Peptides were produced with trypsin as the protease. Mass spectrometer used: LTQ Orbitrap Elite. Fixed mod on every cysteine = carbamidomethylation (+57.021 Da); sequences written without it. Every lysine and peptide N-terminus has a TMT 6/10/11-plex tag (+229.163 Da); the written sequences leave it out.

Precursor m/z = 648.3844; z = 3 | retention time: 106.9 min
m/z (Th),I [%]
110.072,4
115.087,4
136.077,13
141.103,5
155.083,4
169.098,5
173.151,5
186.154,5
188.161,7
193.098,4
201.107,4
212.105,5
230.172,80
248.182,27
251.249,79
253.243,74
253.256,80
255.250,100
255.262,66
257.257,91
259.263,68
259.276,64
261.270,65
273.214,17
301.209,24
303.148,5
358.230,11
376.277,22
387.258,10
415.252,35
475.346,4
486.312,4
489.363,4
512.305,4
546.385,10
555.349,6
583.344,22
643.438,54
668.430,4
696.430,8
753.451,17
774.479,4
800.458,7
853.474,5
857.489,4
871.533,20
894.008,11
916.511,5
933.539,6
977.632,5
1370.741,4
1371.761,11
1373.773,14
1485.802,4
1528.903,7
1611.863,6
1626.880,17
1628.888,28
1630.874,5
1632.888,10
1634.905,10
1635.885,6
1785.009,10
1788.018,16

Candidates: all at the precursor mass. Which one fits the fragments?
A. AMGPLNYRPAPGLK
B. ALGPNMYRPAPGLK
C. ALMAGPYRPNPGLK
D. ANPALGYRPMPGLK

The peptide is ANPALGYRPMPGLK (D). Ion types: b and y; matched: 5 for A, 5 for B, 5 for C and 14 for D.

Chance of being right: 99%
Interpreted peaks: 136.077: imm Y | 230.172: intact tag | 273.214: a1 | 301.209: b1 | 376.277: y1 | 387.258: a2 | 415.252: b2 | 489.363: y2 | 512.305: b3 | 546.385: y3 | 555.349: a4 | 583.344: b4 | 643.438: y4 | 668.430: a5 | 696.430: b5 | 753.451: b6 | 774.479: y5 | 871.533: y6 | 916.511: b7 | 1528.903: y12